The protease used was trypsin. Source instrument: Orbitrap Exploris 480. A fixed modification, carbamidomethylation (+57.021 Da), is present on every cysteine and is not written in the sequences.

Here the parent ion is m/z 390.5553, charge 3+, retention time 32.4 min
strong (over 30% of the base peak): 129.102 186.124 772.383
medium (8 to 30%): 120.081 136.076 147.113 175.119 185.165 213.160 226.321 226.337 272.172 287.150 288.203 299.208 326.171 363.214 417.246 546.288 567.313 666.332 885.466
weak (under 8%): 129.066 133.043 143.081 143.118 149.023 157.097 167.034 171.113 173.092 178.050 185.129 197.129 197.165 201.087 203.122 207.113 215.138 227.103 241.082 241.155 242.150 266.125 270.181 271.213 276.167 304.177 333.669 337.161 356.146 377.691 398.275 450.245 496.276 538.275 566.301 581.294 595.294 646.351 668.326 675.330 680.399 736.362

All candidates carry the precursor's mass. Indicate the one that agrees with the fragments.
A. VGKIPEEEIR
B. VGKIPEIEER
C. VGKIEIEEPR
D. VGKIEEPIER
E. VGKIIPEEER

Answer: A

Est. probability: 99%
Fragment ions: 129.102: a2; 157.097: b2; 175.119: y1; 288.203: y2; 299.208: internal GKI; 304.177: b6-NH3++; 356.146: internal PEE; 377.691: y6-H2O++; 398.275: b4; 417.246: y3; 546.288: y4; 675.330: y5; 772.383: y6; 885.466: y7